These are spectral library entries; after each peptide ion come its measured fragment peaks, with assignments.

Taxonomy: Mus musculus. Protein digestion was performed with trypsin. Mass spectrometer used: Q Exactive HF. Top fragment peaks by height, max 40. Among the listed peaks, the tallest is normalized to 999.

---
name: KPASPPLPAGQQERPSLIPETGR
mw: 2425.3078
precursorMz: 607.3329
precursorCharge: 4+
masses: [102.055,120.081,129.102,136.075,141.102,169.097,175.119,199.180,214.630,215.138,227.144,239.094,241.141,249.122,280.145,289.668,333.187,384.224,440.260,476.243,481.275,559.282,563.317,579.305,591.272,691.410,691.870,720.312,762.330,784.411,819.929,833.399,859.945,864.486,868.456,875.416,877.978,878.476,946.479,988.499]
heights: [52,217,199,219,116,170,59,54,120,56,265,224,145,52,330,114,132,143,96,53,376,527,54,325,124,438,122,293,240,428,344,250,58,52,999,256,166,209,113,92]
ann: ["imm(E)",null,null,null,"int PA-CO","int PA","y1+",null,null,null,null,null,"b5++",null,"y5++","b6++","y3+","b4+",null,null,"b5+","y5+","y10++","y16+++",null,"b7+","y12++",null,null,"y14++","y15++",null,"y16-NH3++",null,"y16++",null,"b17++","b17++ isotope",null,null]
How sure: confident, 99%